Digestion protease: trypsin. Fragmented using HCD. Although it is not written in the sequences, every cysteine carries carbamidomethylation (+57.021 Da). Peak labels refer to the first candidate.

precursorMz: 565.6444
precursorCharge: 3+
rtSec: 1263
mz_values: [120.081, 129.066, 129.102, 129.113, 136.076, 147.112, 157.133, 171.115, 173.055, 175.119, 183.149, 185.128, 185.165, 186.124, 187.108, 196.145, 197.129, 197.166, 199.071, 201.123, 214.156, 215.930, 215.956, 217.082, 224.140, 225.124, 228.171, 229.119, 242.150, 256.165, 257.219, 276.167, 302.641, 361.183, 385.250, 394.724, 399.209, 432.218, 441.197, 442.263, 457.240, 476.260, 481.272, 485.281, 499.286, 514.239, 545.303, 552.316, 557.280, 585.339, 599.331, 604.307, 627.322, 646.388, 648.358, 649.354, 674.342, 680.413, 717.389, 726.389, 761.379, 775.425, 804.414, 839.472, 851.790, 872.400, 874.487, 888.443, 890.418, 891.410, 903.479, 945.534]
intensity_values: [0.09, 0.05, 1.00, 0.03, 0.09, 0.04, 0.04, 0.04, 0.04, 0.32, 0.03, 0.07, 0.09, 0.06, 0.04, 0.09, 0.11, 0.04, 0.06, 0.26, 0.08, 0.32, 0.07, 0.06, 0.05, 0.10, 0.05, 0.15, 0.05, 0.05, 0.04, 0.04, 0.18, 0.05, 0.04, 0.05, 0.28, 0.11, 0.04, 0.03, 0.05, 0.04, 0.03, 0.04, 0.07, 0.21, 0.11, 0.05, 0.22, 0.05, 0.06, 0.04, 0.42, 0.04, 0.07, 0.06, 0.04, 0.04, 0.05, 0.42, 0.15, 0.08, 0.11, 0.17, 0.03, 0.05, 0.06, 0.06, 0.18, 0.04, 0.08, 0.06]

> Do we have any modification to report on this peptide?
None to report.

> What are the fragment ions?
y1 +R 175.12
y3 +SH 399.21
y4 +D 514.24
y5 +I 627.32
y6 +V 726.39
y7 +L 839.47
y12(2+) 648.36
b2 +GD 173.06
b5 +VKV 499.29
b10(2+) 485.28
b5-H2O 481.27
b10-H2O(2+) 476.26
DVKV internal 442.26
imm. R 129.11

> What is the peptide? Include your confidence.
1) GDVKVDGGKLVIDSHR: very strong, 99%
Probably mixed in: QLESELAGER/2 at m/z 566.29, with b2 242.15, y3 361.18, y4 432.22, y5 545.30, y6 674.34, y7 761.38, y8 890.42